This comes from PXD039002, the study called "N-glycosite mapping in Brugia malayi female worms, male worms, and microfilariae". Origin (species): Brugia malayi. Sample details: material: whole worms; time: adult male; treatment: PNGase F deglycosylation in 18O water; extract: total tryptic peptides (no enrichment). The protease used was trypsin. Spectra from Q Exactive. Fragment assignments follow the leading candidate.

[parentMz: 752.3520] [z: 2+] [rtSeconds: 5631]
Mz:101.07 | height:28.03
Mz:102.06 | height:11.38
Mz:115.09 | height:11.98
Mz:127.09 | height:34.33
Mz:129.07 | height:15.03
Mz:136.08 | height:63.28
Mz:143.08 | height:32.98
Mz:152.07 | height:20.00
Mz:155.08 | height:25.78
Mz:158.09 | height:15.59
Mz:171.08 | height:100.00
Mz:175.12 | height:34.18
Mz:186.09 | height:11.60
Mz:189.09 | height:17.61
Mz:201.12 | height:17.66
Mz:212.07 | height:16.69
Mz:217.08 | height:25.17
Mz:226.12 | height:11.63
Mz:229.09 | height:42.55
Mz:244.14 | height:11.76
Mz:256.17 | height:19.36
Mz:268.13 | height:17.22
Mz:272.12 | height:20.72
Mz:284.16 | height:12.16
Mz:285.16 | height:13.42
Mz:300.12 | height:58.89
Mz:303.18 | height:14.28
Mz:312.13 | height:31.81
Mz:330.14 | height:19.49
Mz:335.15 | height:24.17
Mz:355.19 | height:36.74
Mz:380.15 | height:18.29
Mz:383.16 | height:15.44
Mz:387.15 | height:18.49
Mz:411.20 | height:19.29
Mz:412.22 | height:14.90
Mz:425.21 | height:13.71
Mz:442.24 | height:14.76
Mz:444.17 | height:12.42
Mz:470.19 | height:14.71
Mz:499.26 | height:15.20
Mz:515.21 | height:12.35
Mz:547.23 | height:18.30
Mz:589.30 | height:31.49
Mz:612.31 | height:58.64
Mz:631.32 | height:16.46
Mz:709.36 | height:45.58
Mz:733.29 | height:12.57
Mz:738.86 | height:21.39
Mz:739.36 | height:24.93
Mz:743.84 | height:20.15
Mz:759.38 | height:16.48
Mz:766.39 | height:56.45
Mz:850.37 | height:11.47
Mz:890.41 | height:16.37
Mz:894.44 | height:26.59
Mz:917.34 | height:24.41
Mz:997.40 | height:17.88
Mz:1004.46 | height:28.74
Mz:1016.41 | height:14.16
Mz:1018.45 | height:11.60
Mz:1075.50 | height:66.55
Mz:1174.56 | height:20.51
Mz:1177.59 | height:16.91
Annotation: 175.12 y1 +R, 303.18 y2 +Q, 631.32 y5 +AQE, 759.38 y6 +Q, 890.41 y7 +M, 1004.46 y8 +N, 1075.50 y9 +A, 1174.56 y10 +V, 229.09 b2 +NN, 330.14 b3 +T, 158.09 y1-NH3, 212.07 b2-NH3, 312.13 b3-H2O, 411.20 b4-H2O, 743.84 precursor-NH3++, 285.16 int VAN, 101.07 Q immonium, 102.06 E immonium
Putative peptide: NNTVANMQAQEQR, very high, 99%
PTMs: none | Chemical formula: C58H98N22O23S | Monoisotopic mass: 1502.6896 Da | Share of listed intensity explained: 28% | Cleavages seen: 9 of 12 | Precursor neutral mass: 1502.689 Da | Stretches of unproven order: A9-E11